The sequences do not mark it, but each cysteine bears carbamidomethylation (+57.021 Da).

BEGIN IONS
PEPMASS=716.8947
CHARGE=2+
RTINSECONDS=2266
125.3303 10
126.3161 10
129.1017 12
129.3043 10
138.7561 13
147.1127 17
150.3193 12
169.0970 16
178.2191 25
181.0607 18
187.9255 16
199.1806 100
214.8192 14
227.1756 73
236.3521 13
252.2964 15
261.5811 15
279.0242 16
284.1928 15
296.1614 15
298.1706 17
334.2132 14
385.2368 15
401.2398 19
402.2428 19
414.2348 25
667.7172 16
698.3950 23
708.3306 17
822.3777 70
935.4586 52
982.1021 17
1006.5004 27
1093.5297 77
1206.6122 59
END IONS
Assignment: LLLSAINNW(kyn)EQK
ID confidence: 0.85
Elemental formula: C64H105N17O20
Theoretical neutral mass: 1431.7722 Da
Cleavages seen: 7 of 11
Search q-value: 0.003
Taxon: Flavobacterium johnsoniae
Precursor neutral mass: 1431.775 Da
Residues whose order the peaks leave open: N8-Q11
Matched peaks: 129.10 y1-H2O; 147.11 y1; 199.18 a2; 227.18 b2; 708.33 y5; 822.38 y6; 935.46 y7; 1006.50 y8; 1093.53 y9; 1206.61 y10

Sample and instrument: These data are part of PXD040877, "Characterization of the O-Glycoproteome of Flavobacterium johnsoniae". Species of origin: Flavobacterium johnsoniae UW101. Recorded for this sample: strain: UW101; extract: SDS-PAGE gel bands, trypsin digest. Protease: trypsin. The instrument was Orbitrap Fusion Lumos.